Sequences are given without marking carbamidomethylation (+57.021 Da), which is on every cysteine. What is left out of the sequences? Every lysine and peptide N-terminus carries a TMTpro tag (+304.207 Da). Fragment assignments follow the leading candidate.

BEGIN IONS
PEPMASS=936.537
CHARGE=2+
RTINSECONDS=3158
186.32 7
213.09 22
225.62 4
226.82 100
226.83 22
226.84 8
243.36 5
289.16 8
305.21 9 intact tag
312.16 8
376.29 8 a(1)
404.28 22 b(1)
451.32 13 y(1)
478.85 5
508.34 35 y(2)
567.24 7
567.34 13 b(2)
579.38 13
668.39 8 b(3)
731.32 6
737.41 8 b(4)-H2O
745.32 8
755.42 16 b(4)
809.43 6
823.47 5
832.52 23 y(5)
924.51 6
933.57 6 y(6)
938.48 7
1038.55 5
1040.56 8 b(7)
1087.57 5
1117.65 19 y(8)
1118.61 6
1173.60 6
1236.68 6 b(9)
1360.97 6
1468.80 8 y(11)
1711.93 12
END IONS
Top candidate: VYTSPSTPVQGK 0.99
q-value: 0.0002; Stretches of unproven order: P5-S6, P8-V9

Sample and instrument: Proteins were proteolysed with trypsin. The mass spectrometer used for acquisition was Orbitrap Fusion Lumos.